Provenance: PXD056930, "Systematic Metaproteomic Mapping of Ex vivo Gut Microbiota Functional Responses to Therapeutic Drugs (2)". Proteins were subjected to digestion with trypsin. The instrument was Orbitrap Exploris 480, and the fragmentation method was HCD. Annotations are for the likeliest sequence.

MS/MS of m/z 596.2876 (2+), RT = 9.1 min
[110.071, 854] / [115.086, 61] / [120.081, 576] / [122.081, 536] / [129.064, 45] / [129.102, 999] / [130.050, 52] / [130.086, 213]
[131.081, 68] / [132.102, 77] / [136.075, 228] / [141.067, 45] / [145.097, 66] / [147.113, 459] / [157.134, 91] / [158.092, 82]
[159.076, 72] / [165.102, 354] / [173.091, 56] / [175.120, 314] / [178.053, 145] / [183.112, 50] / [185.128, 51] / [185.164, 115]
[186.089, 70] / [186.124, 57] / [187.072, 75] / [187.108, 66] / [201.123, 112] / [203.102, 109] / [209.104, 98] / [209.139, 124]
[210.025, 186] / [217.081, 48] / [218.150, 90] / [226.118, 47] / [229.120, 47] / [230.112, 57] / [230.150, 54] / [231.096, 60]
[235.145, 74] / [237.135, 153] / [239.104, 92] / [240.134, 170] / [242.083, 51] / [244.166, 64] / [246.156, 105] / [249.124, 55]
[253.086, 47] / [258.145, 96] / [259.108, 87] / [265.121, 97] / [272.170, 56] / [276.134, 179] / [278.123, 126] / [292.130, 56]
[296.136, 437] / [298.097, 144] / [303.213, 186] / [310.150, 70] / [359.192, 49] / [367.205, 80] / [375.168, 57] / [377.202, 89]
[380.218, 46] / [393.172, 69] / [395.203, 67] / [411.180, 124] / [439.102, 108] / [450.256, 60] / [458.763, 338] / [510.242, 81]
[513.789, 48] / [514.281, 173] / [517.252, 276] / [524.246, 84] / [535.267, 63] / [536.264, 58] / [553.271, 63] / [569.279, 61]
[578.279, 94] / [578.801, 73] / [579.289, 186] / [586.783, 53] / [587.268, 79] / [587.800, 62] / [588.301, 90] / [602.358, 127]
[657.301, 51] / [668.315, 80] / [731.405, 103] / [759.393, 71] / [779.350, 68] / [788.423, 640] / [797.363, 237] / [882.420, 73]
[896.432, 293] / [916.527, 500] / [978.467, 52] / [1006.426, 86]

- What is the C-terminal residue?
  K = lysine.

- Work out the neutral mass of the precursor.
  (m/z − 1.00728) × 2 = 1190.561 Da.

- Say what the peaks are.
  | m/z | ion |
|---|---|
| 147.11 | y1 |
| 377.20 | y3 |
| 668.32 | y5 |
| 797.36 | y6 |
| 896.43 | y7 |
| 517.25 | y8++ |
| 159.08 | b2 |
| 296.14 | b3 |
| 395.20 | b4 |
| 524.25 | b5 |
| 129.10 | y1-H2O |
| 130.09 | y1-NH3 |
| 258.15 | y2-H2O |
| 359.19 | y3-H2O |
| 779.35 | y6-H2O |
| 141.07 | b2-H2O |
| 278.12 | b3-H2O |
| 131.08 | a2 |
| 367.21 | a4 |
| 110.07 | imm. H |
| 136.08 | imm. Y |

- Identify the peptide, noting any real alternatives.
  SAHVEYQTEK
Reliability: high, 99%
Runners-up: none close